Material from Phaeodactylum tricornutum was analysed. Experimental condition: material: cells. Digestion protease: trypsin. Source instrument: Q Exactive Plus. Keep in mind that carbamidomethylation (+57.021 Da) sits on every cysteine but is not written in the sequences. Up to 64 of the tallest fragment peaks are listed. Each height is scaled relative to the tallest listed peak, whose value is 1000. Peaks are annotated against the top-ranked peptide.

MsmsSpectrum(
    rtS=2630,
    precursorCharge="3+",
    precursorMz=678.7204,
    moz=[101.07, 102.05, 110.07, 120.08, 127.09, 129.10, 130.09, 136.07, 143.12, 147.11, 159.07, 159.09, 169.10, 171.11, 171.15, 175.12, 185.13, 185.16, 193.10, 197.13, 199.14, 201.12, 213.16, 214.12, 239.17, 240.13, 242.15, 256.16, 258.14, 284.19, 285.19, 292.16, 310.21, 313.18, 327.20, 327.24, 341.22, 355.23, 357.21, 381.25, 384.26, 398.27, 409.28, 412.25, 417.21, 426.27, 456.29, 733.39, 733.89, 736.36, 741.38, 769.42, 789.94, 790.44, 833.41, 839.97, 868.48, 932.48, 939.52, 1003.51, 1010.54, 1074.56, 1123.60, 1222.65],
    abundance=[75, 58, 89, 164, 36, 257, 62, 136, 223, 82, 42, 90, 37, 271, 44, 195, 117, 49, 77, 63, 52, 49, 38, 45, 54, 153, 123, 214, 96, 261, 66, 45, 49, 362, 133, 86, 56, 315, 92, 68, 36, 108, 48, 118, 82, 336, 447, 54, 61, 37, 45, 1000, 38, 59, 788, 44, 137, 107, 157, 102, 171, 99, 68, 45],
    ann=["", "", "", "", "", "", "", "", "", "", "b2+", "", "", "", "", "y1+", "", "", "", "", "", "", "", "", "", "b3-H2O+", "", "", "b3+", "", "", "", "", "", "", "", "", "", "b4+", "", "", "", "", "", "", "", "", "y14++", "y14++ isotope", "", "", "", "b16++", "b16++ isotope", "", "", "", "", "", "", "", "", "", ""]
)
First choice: ASVVVIGATNRPNAIDPALR
Confidence: fairly high
Alternatives: none in contention
Modified residues: none
Elemental formula: C88H152N28O27
Intensity explained: 9%
Backbone bonds with an ion: 6 of 19
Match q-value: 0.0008
Measured neutral mass: 2033.139 Da